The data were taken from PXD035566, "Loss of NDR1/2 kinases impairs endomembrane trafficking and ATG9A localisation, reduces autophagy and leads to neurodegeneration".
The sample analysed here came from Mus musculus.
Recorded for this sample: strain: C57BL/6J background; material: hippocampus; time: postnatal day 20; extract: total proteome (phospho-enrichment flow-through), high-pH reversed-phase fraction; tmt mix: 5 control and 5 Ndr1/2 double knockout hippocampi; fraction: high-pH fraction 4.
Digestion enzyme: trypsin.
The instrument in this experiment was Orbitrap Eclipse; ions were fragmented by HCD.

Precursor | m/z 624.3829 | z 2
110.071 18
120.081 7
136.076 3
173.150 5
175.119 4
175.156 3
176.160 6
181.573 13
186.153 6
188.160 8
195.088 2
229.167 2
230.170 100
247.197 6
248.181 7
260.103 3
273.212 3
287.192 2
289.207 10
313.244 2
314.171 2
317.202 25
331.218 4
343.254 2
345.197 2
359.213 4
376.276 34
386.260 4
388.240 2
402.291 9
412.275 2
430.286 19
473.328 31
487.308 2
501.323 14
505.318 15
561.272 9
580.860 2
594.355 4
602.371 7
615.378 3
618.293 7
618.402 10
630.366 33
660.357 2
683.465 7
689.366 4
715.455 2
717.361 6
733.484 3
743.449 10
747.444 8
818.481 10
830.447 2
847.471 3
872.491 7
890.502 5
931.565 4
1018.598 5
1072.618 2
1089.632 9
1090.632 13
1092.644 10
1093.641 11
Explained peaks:
376.276	y1
505.318	y2
618.402	y3
747.444	y4
818.481	y5
931.565	y6
317.202	b1
430.286	b2
501.323	b3
630.366	b4
743.449	b5
872.491	b6
487.308	y2-18
412.275	b2-18
289.207	a1
402.291	a2
473.328	a3
602.371	a4
715.455	a5
615.378	precursor-18^2+
314.171	internal LAE
230.170	tag ion
Proposed peptide: (+229.16)-SLAEIEK(+229.16) [0.50]; (+229.16)-SLAELEK(+229.16) [0.50]
The sequence fits with Ile and with Leu.
Neutral mass: 1246.751 Da
Likely interfering peptide: (+229.16)-ESDGVLK(+229.16)PLPK(+229.16), charge 3, m/z 624.06; its peaks: b3 561.272, b4 618.293, y4 683.465, b5 717.361, b6 830.447